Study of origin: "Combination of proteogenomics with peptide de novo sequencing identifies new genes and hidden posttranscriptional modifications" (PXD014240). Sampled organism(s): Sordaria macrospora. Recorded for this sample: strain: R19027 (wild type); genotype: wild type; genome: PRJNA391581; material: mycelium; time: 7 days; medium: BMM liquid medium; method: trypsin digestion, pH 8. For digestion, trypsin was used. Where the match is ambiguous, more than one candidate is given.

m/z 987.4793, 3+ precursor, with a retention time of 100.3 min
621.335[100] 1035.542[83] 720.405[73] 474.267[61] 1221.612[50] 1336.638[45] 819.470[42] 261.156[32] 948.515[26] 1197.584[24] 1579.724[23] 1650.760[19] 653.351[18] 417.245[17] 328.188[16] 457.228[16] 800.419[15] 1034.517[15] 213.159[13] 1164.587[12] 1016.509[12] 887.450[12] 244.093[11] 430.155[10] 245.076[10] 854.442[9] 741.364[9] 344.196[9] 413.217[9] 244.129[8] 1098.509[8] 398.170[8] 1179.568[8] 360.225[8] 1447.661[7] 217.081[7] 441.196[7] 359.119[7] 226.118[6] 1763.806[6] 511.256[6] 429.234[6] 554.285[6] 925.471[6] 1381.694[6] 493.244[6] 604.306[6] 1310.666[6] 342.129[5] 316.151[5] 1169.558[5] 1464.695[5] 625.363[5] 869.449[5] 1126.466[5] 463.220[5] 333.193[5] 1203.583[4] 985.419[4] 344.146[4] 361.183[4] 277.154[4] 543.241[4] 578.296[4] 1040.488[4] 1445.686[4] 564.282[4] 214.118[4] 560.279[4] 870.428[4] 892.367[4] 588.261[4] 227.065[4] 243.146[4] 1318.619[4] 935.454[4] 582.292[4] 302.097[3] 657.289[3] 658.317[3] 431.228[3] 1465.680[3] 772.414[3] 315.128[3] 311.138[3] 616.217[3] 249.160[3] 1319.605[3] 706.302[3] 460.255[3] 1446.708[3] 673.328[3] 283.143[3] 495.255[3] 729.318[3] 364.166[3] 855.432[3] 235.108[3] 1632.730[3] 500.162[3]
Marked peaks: b2 at 213.159 | VN internal at 214.118 | ES internal at 217.081 | DE-H2O internal at 227.065 | FS internal at 235.108 | y2-H2O at 243.146 | DQ internal at 244.093 | y2-NH3 at 244.129 | DE internal at 245.076 | YL-CO internal at 249.160 | y2 at 261.156 | YL internal at 277.154 | FY-CO internal at 283.143 | DGE internal at 302.097 | FY internal at 311.138 | ADQ internal at 315.128 | SEV internal at 316.151 | b3 at 328.188 | DEP internal at 342.129 | VDE internal at 344.146 | PVF internal at 344.196 | DQD internal at 359.119 | y3 at 360.225 | SFY internal at 398.170 | y4 at 417.245 | a4 at 429.234 | ADQD internal at 430.155 | PVFS internal at 431.228 | VDEP internal at 441.196 | b4 at 457.228 | YLAD internal at 463.220 | y5 at 474.267 | SFYL internal at 511.256 | b5 at 554.285 | PVFSF internal at 578.296 | y6-NH3 at 604.306 | y6 at 621.335 | b6 at 653.351 | y7 at 720.405 | PVFSFY internal at 741.364 | b7 at 800.419 | y8 at 819.470 | b8-H2O at 869.449 | b8 at 887.450 | y9 at 948.515 | b9-H2O at 1016.509 | b9 at 1034.517 | y10 at 1035.542 | y11 at 1164.587 | b10-H2O at 1179.568 | b10 at 1197.584 | y12 at 1221.612 | b11 at 1310.666 | y13-H2O at 1318.619 | y13-NH3 at 1319.605 | y13 at 1336.638 | b12 at 1381.694 | y14-NH3 at 1447.661 | y14 at 1464.695 | y15 at 1579.724 | y16 at 1650.760
Sequence: LVDEPVFSFYLADQDGESEVVFGGVNK, 0.99
Mods: none | Molecular formula: C135H198N30O45 | Intensity explained: 85% | Order not shown by the fragments: L1-V2, N26-K27